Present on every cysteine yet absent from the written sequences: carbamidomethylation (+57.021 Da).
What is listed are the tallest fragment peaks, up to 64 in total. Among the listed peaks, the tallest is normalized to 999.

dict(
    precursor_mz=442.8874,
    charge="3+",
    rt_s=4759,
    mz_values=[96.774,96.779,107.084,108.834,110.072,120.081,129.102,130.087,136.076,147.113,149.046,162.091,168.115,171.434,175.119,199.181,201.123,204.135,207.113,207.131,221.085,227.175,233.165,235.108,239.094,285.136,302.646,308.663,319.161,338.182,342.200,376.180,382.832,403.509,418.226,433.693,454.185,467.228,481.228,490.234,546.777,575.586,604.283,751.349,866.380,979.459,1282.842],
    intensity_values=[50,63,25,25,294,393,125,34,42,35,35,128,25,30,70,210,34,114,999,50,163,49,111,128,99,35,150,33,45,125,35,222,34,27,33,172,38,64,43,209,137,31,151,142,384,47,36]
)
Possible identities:
- SFIIDFHEYR | 99%
Modified residues: none
Intensity explained: 74%
Backbone bonds with an ion: 8 of 9
Source protein: Uncharacterized metallophosphoesterase-like protein YydB (yydB, Q45600)
Neutral mass: 1325.640 Da
Residues whose order the peaks leave open: S1-F2
Peak annotations: 110.07 imm. H; 120.08 imm. F; 136.08 imm. Y; 175.12 y1; 199.18 int. II-CO; 207.11 a2; 227.18 int. II; 235.11 b2; 285.14 int. FH; 302.65 y4 2+; 338.18 y2; 342.20 int. IID; 376.18 y5 2+; 433.69 y6 2+; 467.23 y3; 481.23 y7-H2O 2+; 490.23 y7 2+; 546.78 y8 2+; 604.28 y4; 751.35 y5; 866.38 y6; 979.46 y7

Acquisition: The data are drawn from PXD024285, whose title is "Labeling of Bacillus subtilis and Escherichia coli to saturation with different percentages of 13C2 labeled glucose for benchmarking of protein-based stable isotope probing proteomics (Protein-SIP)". Species listed for the study: Escherichia coli and Bacillus subtilis subsp. subtilis 6051-HGW. Sample details: strain: ATCC 6051; material: cells; medium: Bacillus minimal medium with glucose; treatment: glucose-2-13C labeling; dose: 0% 13C2 glucose (natural abundance). The proteins underwent trypsin digestion. Instrument used: Q Exactive Plus. Fragmentation used: HCD.